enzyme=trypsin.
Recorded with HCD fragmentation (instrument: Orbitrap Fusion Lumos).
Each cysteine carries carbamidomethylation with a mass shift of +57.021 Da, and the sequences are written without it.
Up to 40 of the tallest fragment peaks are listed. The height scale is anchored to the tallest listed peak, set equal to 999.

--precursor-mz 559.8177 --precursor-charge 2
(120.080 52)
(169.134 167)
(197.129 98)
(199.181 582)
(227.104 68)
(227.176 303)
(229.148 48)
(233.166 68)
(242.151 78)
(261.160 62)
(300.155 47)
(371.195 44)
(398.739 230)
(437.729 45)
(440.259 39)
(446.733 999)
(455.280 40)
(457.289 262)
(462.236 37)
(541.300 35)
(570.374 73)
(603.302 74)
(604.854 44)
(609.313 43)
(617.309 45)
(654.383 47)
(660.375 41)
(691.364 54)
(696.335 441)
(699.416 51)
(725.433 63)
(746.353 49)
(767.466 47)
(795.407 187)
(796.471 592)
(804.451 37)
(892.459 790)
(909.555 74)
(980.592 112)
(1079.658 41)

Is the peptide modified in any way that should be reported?
Modifications to report: none.

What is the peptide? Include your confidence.
LLPVSFWEK (confidence 99%)

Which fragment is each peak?
120.08,imm(F)
169.13,internal-PV-CO
197.13,internal-PV
199.18,a2
227.18,b2
437.73,y7-H2O^2
446.73,y7^2
462.24,y3
617.31,internal-PVSFW
696.34,y5
746.35,internal-PVSFWE
795.41,y6
892.46,y7

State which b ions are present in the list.
b2.

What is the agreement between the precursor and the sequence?
The calculated value is m/z 559.8159, and the resulting error is +3.3 ppm.

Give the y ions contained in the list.
y3, y5, y6 and y7.